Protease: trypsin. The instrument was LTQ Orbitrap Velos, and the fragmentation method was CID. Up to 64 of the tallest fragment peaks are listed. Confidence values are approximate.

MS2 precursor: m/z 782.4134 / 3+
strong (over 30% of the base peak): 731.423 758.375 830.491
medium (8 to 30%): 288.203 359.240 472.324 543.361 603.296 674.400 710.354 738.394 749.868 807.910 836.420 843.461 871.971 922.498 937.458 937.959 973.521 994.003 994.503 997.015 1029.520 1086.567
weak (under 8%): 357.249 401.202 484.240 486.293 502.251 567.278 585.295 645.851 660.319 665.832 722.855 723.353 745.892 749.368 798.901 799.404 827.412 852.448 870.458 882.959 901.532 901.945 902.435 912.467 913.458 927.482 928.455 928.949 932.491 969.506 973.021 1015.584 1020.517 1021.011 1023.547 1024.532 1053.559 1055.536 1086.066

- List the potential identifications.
  GIETTTGPLGQGFANAVGMALALR
Estimated probability: 99%
Also possible: -

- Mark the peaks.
  288.203,y(2)+
359.240,y(3)+
401.202,b(4)+
472.324,y(4)+
484.240,b(5)-H2O+
502.251,b(5)+
543.361,y(5)+
603.296,b(6)+
645.851,y(13)++
660.319,b(7)+
674.400,y(6)+
731.423,y(7)+
738.394,y(15)++
830.491,y(8)+
843.461,y(17)++
852.448,b(9)-H2O+
870.458,b(9)+
871.971,y(18)++
901.532,y(9)+
922.498,y(19)++
927.482,b(10)+
973.021,y(20)++
973.521,y(20)++ iso1
1023.547,y(21)++
1055.536,b(11)+

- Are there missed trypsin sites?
  There are none.

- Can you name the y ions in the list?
  y2, y3, y4, y5, y6, y7, y8, y9, y13, y15, y17, y18, y19, y20 and y21.

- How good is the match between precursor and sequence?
  m/z calculated: 782.4142. Resulting error: -1.1 ppm.